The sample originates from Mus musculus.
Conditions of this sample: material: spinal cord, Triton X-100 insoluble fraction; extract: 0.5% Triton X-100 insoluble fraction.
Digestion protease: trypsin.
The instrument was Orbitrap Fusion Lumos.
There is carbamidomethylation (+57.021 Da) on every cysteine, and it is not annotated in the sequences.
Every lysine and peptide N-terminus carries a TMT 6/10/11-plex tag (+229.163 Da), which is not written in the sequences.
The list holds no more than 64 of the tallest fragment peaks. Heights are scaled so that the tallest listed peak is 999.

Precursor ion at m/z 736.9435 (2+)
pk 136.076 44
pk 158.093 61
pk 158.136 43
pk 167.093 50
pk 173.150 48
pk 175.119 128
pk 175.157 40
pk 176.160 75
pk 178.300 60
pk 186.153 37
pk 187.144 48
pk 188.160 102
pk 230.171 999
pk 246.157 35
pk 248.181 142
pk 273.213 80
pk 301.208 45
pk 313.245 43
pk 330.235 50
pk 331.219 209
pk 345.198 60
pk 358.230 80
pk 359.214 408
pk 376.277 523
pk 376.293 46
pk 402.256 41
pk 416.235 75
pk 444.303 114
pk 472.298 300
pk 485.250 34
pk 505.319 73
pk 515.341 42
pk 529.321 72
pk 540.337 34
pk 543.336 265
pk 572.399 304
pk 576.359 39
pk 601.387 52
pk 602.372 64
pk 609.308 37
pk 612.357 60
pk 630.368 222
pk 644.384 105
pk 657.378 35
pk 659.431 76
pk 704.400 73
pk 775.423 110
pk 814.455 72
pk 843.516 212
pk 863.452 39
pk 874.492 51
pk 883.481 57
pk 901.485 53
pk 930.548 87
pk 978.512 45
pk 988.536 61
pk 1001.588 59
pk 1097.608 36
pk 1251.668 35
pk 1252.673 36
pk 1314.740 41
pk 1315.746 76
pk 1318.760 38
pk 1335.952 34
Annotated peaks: 376.277 -> y1; 572.399 -> y3; 659.431 -> y4; 843.516 -> y6; 930.548 -> y7; 1001.588 -> y8; 359.214 -> b1; 472.298 -> b2; 543.336 -> b3; 630.368 -> b4; 814.455 -> b6; 901.485 -> b7; 1097.608 -> b9; 612.357 -> b4-H2O; 883.481 -> b7-H2O; 331.219 -> a1; 444.303 -> a2; 515.341 -> a3; 602.372 -> a4; 230.171 -> intact tag
Candidate sequences:
1. EIASPSSPVK - high, 99%
Mass error: +4.9 ppm; Explained intensity: 62%; Bond coverage: 7 of 9; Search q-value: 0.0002; Species: Mus musculus; Neutral mass: 1471.872 Da